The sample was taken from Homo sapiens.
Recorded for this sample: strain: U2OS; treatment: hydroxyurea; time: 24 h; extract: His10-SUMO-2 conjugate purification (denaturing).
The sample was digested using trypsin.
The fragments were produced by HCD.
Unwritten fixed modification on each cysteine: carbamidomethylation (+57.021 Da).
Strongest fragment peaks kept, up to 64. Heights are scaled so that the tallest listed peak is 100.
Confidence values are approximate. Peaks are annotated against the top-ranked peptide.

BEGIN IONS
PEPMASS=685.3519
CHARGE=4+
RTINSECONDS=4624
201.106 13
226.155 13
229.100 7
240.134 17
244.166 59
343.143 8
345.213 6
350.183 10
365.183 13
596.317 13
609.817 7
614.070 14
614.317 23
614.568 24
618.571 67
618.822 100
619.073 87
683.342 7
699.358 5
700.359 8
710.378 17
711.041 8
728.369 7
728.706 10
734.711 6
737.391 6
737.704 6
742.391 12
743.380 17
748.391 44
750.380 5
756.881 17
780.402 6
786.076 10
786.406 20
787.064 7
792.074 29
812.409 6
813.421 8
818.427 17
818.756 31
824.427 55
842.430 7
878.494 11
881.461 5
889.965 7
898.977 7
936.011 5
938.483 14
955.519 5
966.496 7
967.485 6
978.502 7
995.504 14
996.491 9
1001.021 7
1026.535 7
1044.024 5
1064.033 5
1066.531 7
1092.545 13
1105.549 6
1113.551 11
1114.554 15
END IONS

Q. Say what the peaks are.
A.
m/z 244.17: y2
m/z 345.21: y3
m/z 596.32: y5
m/z 618.82: y11^2+
m/z 683.34: y12^2+
m/z 756.88: y13^2+
m/z 813.42: y14^2+
m/z 710.38: y18^3+
m/z 748.39: y19^3+
m/z 792.07: y20^3+
m/z 824.43: y21^3+
m/z 618.57: y21^4+
m/z 365.18: b4
m/z 966.50: b9
m/z 1113.55: b10
m/z 780.40: b14^2+
m/z 226.16: y2-H2O
m/z 609.82: y11-H2O^2+
m/z 240.13: a3
m/z 938.48: a9
m/z 201.11: int PM-CO
m/z 229.10: int PM
m/z 343.14: int PMN
m/z 699.36: int PMNSLR
m/z 1114.55: b10 isotope

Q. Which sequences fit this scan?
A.
1. [-17.0265]-QGVPMNSLRFLFEGQRIADNHTPK - secure, 99%